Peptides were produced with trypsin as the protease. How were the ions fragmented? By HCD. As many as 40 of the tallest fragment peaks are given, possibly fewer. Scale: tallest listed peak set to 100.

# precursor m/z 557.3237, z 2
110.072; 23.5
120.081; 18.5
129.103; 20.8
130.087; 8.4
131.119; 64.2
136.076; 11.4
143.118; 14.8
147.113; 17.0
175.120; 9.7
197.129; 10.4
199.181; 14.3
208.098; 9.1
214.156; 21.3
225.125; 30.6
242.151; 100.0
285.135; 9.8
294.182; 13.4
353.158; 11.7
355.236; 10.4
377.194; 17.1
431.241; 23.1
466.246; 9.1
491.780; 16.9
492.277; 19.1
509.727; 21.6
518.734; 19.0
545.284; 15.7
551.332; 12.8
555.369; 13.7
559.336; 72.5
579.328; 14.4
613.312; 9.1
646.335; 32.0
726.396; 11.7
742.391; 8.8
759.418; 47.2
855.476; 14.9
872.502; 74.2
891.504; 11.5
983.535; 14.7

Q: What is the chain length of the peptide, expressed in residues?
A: Peptide length = 9 residues.

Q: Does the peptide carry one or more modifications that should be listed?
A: No, there is none to report.

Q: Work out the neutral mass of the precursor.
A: Subtract 1.00728 from the m/z and multiply the result by 2: 1112.633 Da.

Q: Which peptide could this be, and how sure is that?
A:
* IQILTNHFK [secure]

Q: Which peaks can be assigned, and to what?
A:
242.15	b2+
872.50	y7+
759.42	y6+
646.34	y5+
225.13	b2-NH3+
110.07	H immonium
431.24	y3+
214.16	a2+
129.10	y1-H2O+
492.28	y8-H2O++ M+1
120.08	F immonium
147.11	y1+
491.78	y8-H2O++
545.28	y4+
855.48	y7-NH3+
983.54	y8-NH3+
294.18	y2+
353.16	int(TNH)
355.24	b3+
285.14	int(HF)
466.25	int(LTNH)
742.39	y6-NH3+
130.09	y1-NH3+